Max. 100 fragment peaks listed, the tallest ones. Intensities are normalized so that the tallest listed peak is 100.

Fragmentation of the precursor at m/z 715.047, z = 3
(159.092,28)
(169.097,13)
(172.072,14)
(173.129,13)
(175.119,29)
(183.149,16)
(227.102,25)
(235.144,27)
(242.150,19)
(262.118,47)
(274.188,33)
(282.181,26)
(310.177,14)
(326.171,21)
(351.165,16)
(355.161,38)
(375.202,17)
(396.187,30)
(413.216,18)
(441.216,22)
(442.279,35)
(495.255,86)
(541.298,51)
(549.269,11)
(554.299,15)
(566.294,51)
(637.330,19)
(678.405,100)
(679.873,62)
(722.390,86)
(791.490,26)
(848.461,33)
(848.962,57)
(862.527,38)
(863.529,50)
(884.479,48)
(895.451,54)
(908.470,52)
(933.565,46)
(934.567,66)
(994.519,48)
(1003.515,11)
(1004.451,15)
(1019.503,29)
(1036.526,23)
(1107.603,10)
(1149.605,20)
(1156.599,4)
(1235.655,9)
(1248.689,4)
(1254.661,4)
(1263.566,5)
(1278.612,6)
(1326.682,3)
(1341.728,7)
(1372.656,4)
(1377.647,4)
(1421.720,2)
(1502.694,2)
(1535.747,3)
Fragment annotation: y6 = 722.390, b8 = 895.451, y7 = 908.470, b5 = 541.298, b9 = 994.519, internal PEQ = 355.161, y8-NH3 = 1019.503, imm W = 159.092, internal PAI = 282.181, y8 = 1036.526, y3 = 441.216, internal PEV = 326.171, y9 = 1149.605, y4 = 554.299, y2 = 310.177, b10 = 1107.603, b11 = 1235.655, y10 = 1248.689
Putative peptide: KSPEVPEQVIQWPAIMYK
Conf.: 0.99
Modifications: none; Formula: C100H155N23O27S; Calculated mass: 2142.1183 Da; Intensity explained: 33%; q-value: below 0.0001; Protein's organism: Mus musculus; Measured neutral mass: 2142.119 Da; Order not fixed by the main ion series: K1-V5, P6-Q8, P13-A14, Y17-K18

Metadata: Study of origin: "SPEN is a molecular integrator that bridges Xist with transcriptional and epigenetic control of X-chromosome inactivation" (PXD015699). Sampled organism(s): Mus musculus. Sample conditions: material: nuclear extract; extract: GFP-trap immunoprecipitate. The digesting enzyme was trypsin. Fragment spectra were generated by HCD and measured on Q Exactive HF-X.